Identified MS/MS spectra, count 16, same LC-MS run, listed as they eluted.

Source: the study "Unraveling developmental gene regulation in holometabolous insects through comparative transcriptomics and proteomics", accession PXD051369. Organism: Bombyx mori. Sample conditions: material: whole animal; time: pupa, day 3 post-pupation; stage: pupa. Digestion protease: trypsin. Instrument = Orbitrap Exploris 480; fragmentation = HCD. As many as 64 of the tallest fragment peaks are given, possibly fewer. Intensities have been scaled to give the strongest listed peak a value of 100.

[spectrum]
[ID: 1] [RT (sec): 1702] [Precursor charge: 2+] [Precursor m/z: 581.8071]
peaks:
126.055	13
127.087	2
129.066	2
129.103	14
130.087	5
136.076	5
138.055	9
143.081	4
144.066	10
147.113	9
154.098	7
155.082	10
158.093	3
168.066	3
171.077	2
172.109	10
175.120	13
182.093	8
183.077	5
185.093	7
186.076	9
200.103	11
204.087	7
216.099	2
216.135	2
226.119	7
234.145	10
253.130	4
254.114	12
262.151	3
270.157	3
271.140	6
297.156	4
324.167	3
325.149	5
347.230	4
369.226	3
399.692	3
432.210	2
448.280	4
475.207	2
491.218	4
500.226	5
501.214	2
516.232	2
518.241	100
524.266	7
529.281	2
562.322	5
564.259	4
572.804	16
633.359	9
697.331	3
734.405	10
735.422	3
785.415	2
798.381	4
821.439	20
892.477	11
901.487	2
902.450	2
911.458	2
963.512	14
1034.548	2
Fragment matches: y1 +K (147.113); y2 +S (234.145); y3 +L (347.230); y4 +T (448.280); y5 +N (562.322); y6 +A (633.359); y7 +T (734.405); y8 +S (821.439); y9 +A (892.477); y10 +A (963.512); y11 +A (1034.548); b2 +QA (200.103); b3 +A (271.140); y1-H2O (129.103); y1-NH3 (130.087); y2-H2O (216.135); b2-H2O (182.093); b2-NH3 (183.077); b3-H2O (253.130); b3-NH3 (254.114); b4-H2O (324.167); b4-NH3 (325.149); b8-H2O (697.331); b9-H2O (798.381); b10-H2O (911.458); a2 (172.109); precursor-H2O^2 (572.804); internal-AA (143.081); internal-NT (216.099)
Putative peptide: QAAASTANTLSK
Estimated confidence: 99%

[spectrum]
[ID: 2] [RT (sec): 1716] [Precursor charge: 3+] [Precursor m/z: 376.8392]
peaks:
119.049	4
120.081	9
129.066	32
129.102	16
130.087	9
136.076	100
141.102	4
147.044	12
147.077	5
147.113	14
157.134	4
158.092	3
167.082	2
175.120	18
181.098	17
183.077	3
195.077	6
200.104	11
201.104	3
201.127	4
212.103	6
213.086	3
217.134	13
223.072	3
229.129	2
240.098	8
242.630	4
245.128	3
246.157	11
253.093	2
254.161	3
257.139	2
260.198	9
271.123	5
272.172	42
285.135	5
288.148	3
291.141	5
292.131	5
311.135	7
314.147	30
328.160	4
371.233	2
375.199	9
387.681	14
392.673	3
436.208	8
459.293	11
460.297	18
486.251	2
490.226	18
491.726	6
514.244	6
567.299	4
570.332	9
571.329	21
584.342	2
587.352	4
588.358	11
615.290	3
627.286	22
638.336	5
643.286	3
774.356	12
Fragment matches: y1 +R (175.120); y2 +A (246.157); y3 +E (375.199); y4 +D (490.226); y5 +H (627.286); y5^2 (314.147); y6 +F (774.356); y6^2 (387.681); y7^2 +P (436.208); y7^3 (291.141); y1-NH3 (158.092); y2-NH3 (229.129); y8-NH3^2 (491.726); b2-H2O (240.098); imm F (120.081)
Putative peptide: EQPFHDEAR
Estimated confidence: 90%

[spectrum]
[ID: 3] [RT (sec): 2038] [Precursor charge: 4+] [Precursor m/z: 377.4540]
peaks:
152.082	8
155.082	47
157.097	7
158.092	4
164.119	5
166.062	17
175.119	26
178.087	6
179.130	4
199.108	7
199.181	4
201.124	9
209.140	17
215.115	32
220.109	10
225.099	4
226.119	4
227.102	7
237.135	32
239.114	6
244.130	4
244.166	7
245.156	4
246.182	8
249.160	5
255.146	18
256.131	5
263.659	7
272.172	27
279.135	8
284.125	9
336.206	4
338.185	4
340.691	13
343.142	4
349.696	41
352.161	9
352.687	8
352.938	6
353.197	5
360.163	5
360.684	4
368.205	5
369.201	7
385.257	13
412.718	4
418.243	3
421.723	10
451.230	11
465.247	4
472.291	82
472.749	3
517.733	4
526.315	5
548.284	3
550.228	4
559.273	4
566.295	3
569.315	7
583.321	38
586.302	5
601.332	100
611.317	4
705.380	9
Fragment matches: y2 +VK (246.182); y4^2 +DK (245.156); y6 +SE (705.380); y6^2 (353.197); y7^2 +H (421.723); y10^2 +DIT (586.302); y12^4 +HV (352.687); b2 +VH (237.135); b3 +V (336.206); b4 +D (451.230); b4^2 (226.119); y3-NH3^2 (179.130); y7-H2O^2 (412.718); a2 (209.140); y12^4+i (352.938)
Putative peptide: VHVDITHSEDKVK
Estimated confidence: 90%
Probably mixed in: GPESLPR/2 at m/z 378.21, with b2 (155.082); y1 (175.119); y2 (272.172); b3 (284.125); y3 (385.257); y4 (472.291); y5 (601.332)

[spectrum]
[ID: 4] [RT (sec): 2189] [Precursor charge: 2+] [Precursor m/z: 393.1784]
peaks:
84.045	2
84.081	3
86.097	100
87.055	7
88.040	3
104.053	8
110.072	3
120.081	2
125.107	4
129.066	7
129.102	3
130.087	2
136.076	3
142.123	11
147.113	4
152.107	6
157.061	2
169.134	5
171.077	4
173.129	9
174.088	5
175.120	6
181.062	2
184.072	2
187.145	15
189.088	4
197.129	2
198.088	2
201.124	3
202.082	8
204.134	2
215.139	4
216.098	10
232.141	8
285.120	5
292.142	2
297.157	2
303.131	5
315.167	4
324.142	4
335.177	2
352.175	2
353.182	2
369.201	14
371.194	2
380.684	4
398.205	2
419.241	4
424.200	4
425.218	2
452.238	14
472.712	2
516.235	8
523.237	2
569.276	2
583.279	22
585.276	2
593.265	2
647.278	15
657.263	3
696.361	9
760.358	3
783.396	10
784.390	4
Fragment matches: y1 +K (147.113); y2 +G (204.134); y3 +M (335.177); y5 +SF (569.276); y1-H2O (129.102); y1-NH3 (130.087); a2 (189.088); imm E-H2O (84.045); imm K-NH3 (84.081); imm M (104.053); imm F (120.081)
Putative peptide: SESFMGK
Estimated confidence: 90%
Probably mixed in: LTNSLMM[Oxidation]HGR/3 at m/z 392.53, with y1 (175.120); b2 (215.139); y2 (232.141); y3 (369.201); y4 (516.235); y5 (647.278); y6 (760.358)

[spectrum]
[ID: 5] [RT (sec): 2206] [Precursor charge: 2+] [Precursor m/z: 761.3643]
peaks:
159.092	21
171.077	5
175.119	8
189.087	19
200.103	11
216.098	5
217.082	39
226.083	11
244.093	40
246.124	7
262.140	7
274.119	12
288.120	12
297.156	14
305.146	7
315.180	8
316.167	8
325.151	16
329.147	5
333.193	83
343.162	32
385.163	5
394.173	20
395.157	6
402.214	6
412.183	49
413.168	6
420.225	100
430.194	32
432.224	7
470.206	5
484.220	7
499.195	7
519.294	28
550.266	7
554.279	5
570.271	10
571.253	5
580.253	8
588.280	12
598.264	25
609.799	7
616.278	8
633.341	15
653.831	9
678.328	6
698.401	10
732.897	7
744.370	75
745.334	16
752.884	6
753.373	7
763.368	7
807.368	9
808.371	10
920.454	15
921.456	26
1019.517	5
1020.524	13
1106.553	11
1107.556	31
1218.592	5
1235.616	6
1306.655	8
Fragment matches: y2 +DK (262.140); y4 +C[Carbamidomethyl]K (550.266); y5 +Q (678.328); y6 +E (807.368); y7 +L (920.454); y8 +V (1019.517); y9 +S (1106.553); b2 +SE (217.082); b3 +A (288.120); a2 (189.087)
Putative peptide: SEAQSVLEQC[Carbamidomethyl]KDK
Estimated confidence: 90%

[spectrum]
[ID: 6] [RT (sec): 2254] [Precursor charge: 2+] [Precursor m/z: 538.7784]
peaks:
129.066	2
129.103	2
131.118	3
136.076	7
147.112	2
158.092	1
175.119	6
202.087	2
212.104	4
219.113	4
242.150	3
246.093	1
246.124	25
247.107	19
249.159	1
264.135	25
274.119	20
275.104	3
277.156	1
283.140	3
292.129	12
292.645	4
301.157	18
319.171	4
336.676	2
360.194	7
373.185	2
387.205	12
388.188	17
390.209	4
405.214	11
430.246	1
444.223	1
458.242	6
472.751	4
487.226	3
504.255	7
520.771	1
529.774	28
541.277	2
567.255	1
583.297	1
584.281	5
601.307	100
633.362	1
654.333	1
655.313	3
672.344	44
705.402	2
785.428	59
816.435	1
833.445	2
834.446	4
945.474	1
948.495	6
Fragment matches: y1 +R (175.119); y3 +GS (319.171); y4 +A (390.209); y5 +N (504.255); y6 +P (601.307); y6^2 (301.157); y7 +A (672.344); y7^2 (336.676); y8 +L (785.428); y9 +Y (948.495); b2 +QY (292.129); b3 +L (405.214); y1-NH3 (158.092); y4-NH3 (373.185); y5-NH3 (487.226); y6-H2O (583.297); y6-NH3 (584.281); y6-NH3^2 (292.645); y7-H2O (654.333); y7-NH3 (655.313); b2-H2O (274.119); b2-NH3 (275.104); b3-H2O (387.205); b3-NH3 (388.188); b4-H2O (458.242); a2 (264.135); precursor-H2O^2 (529.774); internal-AG (129.066); internal-PN (212.104); internal-YL-CO (249.159); internal-YL (277.156); internal-APN (283.140); imm Y (136.076)
Putative peptide: QYLAPNAGSR
Estimated confidence: 99%

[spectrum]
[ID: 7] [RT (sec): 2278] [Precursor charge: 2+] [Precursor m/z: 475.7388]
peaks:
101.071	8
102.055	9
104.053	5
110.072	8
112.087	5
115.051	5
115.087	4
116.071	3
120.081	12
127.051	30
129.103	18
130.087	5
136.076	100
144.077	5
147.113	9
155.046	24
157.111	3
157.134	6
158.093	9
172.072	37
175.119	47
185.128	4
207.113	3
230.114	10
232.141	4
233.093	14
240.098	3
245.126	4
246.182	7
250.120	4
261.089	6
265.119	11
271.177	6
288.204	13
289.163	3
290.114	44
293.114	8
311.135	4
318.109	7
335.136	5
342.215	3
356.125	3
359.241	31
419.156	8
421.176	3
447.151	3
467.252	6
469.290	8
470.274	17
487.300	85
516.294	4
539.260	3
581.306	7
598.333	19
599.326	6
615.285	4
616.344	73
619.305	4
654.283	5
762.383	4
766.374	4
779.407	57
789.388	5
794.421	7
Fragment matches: y1 +R (175.119); y2 +L (288.204); y3 +A (359.241); y4 +Q (487.300); y5 +E (616.344); y6 +Y (779.407); b2 +GN (172.072); b3 +Y (335.136); y1-NH3 (158.093); y2-NH3 (271.177); y3-NH3 (342.215); y4-H2O (469.290); y4-NH3 (470.274); y5-H2O (598.333); y6-NH3 (762.383); b2-NH3 (155.046); b3-NH3 (318.109); b4-NH3 (447.151); a2 (144.077); internal-AL-CO (157.134); internal-AL (185.128); internal-YE-CO (265.119); internal-YE (293.114); internal-YEQ (421.176); imm Q (101.071); imm E (102.055); imm R-NH3 (112.087); imm Y (136.076)
Putative peptide: GNYEQALR
Estimated confidence: 99%

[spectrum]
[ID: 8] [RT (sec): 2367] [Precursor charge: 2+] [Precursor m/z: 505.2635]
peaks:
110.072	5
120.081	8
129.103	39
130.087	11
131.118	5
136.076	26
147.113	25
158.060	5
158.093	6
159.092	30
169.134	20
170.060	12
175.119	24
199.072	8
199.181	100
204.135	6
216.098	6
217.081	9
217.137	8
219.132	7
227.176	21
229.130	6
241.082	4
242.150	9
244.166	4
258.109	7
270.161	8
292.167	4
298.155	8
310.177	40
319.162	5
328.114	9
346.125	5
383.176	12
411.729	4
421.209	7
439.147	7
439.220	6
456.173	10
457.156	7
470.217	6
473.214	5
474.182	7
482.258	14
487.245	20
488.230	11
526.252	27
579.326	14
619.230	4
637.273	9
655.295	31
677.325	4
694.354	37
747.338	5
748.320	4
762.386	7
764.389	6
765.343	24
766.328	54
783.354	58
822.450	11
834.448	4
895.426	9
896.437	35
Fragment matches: y1 +K (147.113); y2 +Y (310.177); y3 +E (439.220); y4 +S (526.252); y5 +E (655.295); y6 +Q (783.354); y7 +L (896.437); b2 +LL (227.176); y1-H2O (129.103); y1-NH3 (130.087); y2-H2O (292.167); y3-H2O (421.209); y6-H2O (765.343); y6-NH3 (766.328); y6-H2O^2 (383.176); a2 (199.181); internal-ES-H2O (199.072); internal-ES (217.081); internal-LQ (242.150); internal-QE (258.109); internal-ESE-H2O (328.114); internal-ESE (346.125); internal-QESE (474.182); imm Y (136.076)
Putative peptide: LLQESEYK
Estimated confidence: 99%

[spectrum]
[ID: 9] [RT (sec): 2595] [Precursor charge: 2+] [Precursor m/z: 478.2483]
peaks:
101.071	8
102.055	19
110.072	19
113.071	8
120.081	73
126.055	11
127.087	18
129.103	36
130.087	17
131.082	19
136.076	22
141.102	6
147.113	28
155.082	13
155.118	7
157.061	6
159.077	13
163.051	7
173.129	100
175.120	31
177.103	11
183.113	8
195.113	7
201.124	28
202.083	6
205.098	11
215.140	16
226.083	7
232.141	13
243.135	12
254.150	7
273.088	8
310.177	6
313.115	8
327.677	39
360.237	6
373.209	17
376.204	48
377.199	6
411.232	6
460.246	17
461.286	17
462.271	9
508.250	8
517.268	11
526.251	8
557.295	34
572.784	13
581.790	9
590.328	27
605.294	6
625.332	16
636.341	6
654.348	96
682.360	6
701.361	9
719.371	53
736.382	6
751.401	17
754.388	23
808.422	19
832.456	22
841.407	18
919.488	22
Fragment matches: y1 +K (147.113); y3 +PE (373.209); y4 +S (460.246); y5 +P (557.295); y6 +P (654.348); y6^2 (327.677); y7 +P (751.401); y7^2 (376.204); y8 +G (808.422); b2 +FG (205.098); y1-H2O (129.103); y1-NH3 (130.087); y6-H2O (636.341); a2 (177.103); internal-PPPSPE (605.294); imm E (102.055); imm F (120.081)
Putative peptide: FGPPPSPEK
Estimated confidence: 99%

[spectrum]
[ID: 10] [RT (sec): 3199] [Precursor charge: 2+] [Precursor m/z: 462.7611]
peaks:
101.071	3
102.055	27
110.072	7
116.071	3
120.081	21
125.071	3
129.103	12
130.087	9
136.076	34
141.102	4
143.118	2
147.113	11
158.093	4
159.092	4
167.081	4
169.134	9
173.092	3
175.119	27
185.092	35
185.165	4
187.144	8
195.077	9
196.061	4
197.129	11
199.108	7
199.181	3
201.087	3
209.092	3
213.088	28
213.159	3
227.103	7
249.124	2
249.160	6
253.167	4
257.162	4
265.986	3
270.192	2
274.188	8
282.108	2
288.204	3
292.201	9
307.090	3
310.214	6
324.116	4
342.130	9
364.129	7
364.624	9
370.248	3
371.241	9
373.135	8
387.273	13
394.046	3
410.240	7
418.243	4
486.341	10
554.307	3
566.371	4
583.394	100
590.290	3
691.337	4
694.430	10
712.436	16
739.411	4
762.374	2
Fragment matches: y1 +R (175.119); y2 +V (274.188); y3 +I (387.273); y4 +V (486.341); y5 +P (583.394); y5^2 (292.201); y6 +E (712.436); b2 +DP (213.088); b3 +E (342.130); y1-NH3 (158.093); y2-NH3 (257.162); y3-NH3 (370.248); y5-NH3 (566.371); y6-H2O (694.430); b2-H2O (195.077); b3-H2O (324.116); a2 (185.092); internal-PV-CO (169.134); internal-VI-CO (185.165); internal-PV (197.129); internal-PE-CO (199.108); internal-PE-H2O (209.092); internal-VI (213.159); internal-PE (227.103); internal-PVI (310.214); imm E (102.055)
Putative peptide: DPEPVIVR
Estimated confidence: 99%

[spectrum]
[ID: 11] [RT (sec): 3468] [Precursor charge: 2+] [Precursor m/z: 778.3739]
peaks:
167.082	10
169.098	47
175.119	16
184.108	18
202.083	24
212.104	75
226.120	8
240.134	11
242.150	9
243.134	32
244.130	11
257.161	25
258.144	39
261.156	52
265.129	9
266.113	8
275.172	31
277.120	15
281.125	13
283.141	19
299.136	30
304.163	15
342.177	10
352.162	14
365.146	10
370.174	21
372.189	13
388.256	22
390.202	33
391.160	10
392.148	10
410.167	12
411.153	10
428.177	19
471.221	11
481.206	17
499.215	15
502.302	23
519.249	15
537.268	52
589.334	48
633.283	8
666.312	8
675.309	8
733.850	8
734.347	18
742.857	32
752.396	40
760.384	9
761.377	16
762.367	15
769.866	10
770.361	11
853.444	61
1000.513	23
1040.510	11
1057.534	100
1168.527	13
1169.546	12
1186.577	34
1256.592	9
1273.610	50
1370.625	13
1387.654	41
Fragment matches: y2 +QK (275.172); y3 +L (388.256); y4 +N (502.302); y5 +S (589.334); y6 +Y (752.396); y7 +T (853.444); y8 +F (1000.513); y9 +G (1057.534); y10 +E (1186.577); y11 +S (1273.610); y12 +N (1387.654); y13^2 +P (742.857); b2 +AP (169.098); b3 +N (283.141); b4 +S (370.174); b5 +E (499.215); y2-H2O (257.161); y2-NH3 (258.144); y9-NH3 (1040.510); y10-NH3 (1169.546); y11-NH3 (1256.592); y12-NH3 (1370.625); y13-H2O^2 (733.850); y13-NH3^2 (734.347); b3-H2O (265.129); b3-NH3 (266.113); b4-H2O (352.162); b5-H2O (481.206); a4 (342.177); a5 (471.221); precursor-NH3^2 (769.866); internal-PN-CO (184.108); internal-NS (202.083); internal-PN (212.104); internal-LQ (242.150); internal-PNS-H2O (281.125); internal-PNS (299.136); internal-YSN (365.146); internal-PNSE (428.177); precursor-NH3^2+i (770.361)
Putative peptide: APNSEGFTYSNLQK
Estimated confidence: 99%

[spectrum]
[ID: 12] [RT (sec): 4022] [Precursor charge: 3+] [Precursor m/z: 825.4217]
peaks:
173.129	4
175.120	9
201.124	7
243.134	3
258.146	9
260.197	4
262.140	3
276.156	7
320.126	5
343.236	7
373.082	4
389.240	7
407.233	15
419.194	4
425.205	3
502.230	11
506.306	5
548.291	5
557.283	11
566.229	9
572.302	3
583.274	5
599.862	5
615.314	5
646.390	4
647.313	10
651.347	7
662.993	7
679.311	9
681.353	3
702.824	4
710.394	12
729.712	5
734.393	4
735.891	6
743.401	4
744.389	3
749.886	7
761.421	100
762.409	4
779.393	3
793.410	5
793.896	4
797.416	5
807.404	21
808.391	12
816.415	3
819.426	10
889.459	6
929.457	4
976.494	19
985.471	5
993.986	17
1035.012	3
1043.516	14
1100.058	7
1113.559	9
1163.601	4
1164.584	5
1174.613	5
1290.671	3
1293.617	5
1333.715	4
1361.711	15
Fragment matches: y2 +EK (276.156); y3 +L (389.240); y8 (889.459); y9 +S (976.494); y10 +H (1113.559); y10^2 (557.283); b10^2 (572.302); b11 +F (1290.671); b12 +A (1361.711); b12^2 (681.353); b13^2 +H (749.886); b14^2 +S (793.410); b17^2 +SAN (929.457); b18^2 +E (993.986); b19^2 +V (1043.516); b20^2 +L (1100.058); b21^2 +E (1164.584); y2-H2O (258.146); b7-NH3 (797.416); b18-NH3^2 (985.471); b19-NH3^2 (1035.012); a12 (1333.715); precursor-H2O^3 (819.426)
Putative peptide: TADKLREEVTFAHSSANEVLEK
Estimated confidence: 90%

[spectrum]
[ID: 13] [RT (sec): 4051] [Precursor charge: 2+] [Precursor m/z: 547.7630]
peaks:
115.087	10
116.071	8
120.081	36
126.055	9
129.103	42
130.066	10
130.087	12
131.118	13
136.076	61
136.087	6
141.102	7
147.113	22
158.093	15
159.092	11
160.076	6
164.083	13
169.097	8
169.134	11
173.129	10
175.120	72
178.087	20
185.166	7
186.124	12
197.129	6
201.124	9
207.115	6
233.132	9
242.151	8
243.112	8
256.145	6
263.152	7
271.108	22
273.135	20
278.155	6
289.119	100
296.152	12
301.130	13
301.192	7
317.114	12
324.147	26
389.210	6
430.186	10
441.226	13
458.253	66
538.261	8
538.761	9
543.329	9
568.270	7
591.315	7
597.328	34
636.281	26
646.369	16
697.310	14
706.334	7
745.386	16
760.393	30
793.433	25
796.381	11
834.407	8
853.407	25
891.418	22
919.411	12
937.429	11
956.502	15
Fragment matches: y1 +K (147.113); y2 +M (278.155); y7 (834.407); y1-H2O (129.103); y1-NH3 (130.087); b2-CH4SO (197.129); b2-H2O (243.112); a2 (233.132); precursor-H2O^2 (538.761)
Putative peptide: M[Oxidation]LDLEQAMK
Estimated confidence: 90%

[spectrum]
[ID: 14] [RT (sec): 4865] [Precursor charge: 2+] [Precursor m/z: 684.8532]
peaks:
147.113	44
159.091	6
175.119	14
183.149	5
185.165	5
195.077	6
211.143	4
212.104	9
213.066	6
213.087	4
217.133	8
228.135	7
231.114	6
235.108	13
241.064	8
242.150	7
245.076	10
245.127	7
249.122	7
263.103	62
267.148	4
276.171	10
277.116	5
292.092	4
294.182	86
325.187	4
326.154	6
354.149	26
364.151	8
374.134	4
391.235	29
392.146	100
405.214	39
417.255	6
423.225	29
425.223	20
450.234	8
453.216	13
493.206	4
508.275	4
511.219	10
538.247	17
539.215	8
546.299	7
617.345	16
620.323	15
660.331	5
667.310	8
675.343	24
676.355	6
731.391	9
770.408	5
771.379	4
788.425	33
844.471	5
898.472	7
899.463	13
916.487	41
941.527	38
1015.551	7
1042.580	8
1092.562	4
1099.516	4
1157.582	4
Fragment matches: y1 +R (175.119); y5 (617.345); y6 +N (731.391); y7 +L (844.471); y8 +P (941.527); y9 +T (1042.580); b2 +NP (212.104); b2-NH3 (195.077)
Putative peptide: NPDTPLNPLTMR
Estimated confidence: 90%

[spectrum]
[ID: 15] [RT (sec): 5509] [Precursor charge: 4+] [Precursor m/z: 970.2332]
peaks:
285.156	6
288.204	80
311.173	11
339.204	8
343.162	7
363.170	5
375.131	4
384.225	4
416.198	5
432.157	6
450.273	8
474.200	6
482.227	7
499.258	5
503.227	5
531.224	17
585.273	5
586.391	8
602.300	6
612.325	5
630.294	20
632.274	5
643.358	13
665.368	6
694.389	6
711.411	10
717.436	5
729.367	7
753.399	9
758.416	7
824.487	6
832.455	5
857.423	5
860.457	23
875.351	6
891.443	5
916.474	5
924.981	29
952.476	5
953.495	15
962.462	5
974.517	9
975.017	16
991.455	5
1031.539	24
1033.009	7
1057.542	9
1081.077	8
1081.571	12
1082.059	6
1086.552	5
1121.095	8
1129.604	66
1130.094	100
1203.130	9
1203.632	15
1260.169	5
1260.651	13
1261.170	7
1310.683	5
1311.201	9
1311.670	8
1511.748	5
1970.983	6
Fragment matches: y2 +LR (288.204); y12^2 (665.368); y14^2 +SV (758.416); y16^2 +GF (860.457); y17^2 +E (924.981); y18^2 +V (974.517); y19^2 +N (1031.539); y20^2 +V (1081.077); y21^2 +P (1129.604); y21^3 (753.399); y22^2 +F (1203.130); y23^2 +N (1260.169); y24^2 +T (1310.683); b4 (474.200); b5 +G (531.224); b6 +V (630.294); b7 +V (729.367); b8 +Q (857.423); y17-NH3^2 (916.474); y21-NH3^2 (1121.095); a6 (602.300); internal-QGV (285.156); internal-PVN (311.173); internal-VQD (343.162); internal-TNF (363.170); internal-QGVV (384.225); internal-MQGV (416.198); internal-DMQG (432.157); y18^2+i (975.017); y20^2+i (1081.571); y22^2+i (1203.632)
Putative peptide: VDMQGVVQDQGTTNFPVNVEGFSVHASVHAARPDLR
Estimated confidence: 90%

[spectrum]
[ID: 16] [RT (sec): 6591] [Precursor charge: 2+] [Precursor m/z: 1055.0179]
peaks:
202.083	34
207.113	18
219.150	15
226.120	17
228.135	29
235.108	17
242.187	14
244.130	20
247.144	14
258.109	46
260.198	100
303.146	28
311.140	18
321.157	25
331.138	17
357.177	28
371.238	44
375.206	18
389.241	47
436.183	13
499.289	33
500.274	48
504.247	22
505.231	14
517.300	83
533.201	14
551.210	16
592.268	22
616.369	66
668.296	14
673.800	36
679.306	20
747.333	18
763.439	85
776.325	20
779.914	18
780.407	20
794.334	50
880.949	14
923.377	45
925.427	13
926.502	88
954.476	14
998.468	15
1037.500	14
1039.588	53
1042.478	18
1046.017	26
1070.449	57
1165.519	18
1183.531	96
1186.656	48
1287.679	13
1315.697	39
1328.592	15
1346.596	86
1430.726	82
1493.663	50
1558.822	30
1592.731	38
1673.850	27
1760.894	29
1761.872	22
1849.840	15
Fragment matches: y2 +LK (260.198); y3 +E (389.241); y4 +Q (517.300); y5 +V (616.369); y6 +F (763.439); y7 +Y (926.502); y8 +L (1039.588); y9 +F (1186.656); y10 +E (1315.697); y11 +D (1430.726); y12 +K (1558.822); y12^2 (779.914); y13 +D (1673.850); y14 +S (1760.894); y14^2 (880.949); y15^2 +F (954.476); b3 +GGS (202.083); b5 +FS (436.183); b6 +D (551.210); b7 +K (679.306); b8 +D (794.334); b9 +E (923.377); b10 +F (1070.449); b11 +L (1183.531); b11^2 (592.268); b12 +Y (1346.596); b12^2 (673.800); b13 +F (1493.663); b13^2 (747.333); b14 +V (1592.731); b16 +QE (1849.840); b16^2 (925.427); y2-H2O (242.187); y4-H2O (499.289); y4-NH3 (500.274); b4-H2O (331.138); b6-H2O (533.201); b8-H2O (776.325); b11-H2O (1165.519); b12-H2O (1328.592); precursor-H2O^2 (1046.017); internal-SF-CO (207.113); internal-FV-CO (219.150); internal-VQ (228.135); internal-SF (235.108); internal-DK (244.130); internal-FV (247.144); internal-QE (258.109); internal-YF (311.140); internal-VQE (357.177); internal-FVQ (375.206); internal-FVQE (504.247); internal-DEFL (505.231)
Putative peptide: GGSFSDKDEFLYFVQELK
Estimated confidence: 99%